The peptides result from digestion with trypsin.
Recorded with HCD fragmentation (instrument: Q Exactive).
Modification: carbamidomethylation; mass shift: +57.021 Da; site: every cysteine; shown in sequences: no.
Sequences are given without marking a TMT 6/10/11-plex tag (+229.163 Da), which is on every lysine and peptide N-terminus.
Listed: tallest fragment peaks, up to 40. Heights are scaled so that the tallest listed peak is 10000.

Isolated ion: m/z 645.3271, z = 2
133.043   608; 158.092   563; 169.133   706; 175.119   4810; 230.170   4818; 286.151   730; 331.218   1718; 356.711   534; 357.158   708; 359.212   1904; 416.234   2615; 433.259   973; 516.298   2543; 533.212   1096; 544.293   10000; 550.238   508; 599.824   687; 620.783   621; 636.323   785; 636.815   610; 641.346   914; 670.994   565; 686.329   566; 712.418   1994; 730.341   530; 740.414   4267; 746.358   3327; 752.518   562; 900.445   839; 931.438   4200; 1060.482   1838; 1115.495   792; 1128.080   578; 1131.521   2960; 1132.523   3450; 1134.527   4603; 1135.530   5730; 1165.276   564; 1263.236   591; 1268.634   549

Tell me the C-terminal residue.
Arginine, R.

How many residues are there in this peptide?
The peptide has 9 residues.

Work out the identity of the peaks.
y1 +R (175.12) | y4 +CSQ (550.24) | y6 +PV (746.36) | y8 +GQ (931.44) | b1 +E (359.21) | b2 +G (416.23) | b3 +Q (544.29) | b4 +P (641.35) | b5 +V (740.41) | b6 +C (900.45) | y1-NH3 (158.09) | y2-NH3 (286.15) | y4-NH3 (533.21) | a1 (331.22) | a3 (516.30) | a5 (712.42) | prec-H2O^2 (636.32) | prec-NH3^2 (636.82) | int(PVC) (357.16) | C(cam) immonium (133.04) | cleaved tag (230.17)

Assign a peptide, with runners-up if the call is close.
EGQPVCSQR (0.99)

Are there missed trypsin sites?
Count: 0.

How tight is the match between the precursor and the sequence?
From the calculated m/z, 645.3271, an error of 0.0 ppm follows.

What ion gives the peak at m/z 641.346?
Peak at m/z 641.346, assigned b4: the first 4 residues (EGQP), charge 1+.